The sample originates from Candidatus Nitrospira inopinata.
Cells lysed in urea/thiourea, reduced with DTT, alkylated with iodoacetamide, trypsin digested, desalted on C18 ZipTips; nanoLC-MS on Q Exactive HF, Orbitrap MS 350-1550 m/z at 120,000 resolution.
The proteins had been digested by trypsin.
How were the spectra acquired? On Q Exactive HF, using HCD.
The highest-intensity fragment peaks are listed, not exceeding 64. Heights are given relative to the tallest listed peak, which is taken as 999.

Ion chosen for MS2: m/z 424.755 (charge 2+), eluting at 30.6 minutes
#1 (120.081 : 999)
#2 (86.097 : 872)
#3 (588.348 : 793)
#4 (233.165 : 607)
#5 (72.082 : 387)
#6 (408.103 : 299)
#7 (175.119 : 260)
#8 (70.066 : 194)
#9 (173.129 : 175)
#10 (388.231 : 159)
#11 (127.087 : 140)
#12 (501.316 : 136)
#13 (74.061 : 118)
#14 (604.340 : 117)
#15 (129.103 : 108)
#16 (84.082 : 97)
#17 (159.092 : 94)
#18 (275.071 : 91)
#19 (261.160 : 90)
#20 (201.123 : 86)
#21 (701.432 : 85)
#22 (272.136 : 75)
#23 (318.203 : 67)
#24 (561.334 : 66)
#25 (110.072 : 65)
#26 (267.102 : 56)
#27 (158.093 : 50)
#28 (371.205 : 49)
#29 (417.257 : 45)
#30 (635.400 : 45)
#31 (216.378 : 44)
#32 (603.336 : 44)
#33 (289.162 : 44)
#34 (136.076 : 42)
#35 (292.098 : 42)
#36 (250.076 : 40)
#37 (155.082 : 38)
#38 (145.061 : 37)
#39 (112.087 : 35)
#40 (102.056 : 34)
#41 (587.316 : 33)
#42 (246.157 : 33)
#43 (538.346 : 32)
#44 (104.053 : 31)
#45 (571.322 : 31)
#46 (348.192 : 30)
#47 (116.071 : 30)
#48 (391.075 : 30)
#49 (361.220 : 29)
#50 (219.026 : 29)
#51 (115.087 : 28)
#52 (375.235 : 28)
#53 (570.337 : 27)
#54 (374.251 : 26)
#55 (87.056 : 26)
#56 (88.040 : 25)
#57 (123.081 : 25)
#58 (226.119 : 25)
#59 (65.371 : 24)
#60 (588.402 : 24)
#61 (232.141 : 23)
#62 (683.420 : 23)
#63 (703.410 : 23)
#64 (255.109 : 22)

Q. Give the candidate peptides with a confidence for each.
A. FLSLVNR
ID confidence: 0.99

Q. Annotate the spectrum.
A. 72.082 is Imm-V, 86.097 is Imm-L/I, 87.056 is Imm-N, 112.087 is Imm-R-17, 120.081 is Imm-F, 158.093 is y1-17, 173.129 is internal LS-28, 175.119 is y1, 201.123 is internal LS, 233.165 is a2, 261.160 is b2, 272.136 is y2-17, 289.162 is y2, 348.192 is b3, 371.205 is y3-17, 388.231 is y3, 501.316 is y4, 570.337 is y5-18, 571.322 is y5-17, 588.348 is y5, 683.420 is y6-18, 701.432 is y6

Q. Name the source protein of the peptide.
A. Mannosylglycerate hydrolase MGH1-like glycoside hydrolase domain-containing protein (NITINOP_2711, A0A0S4KT92), residues 706 to 712.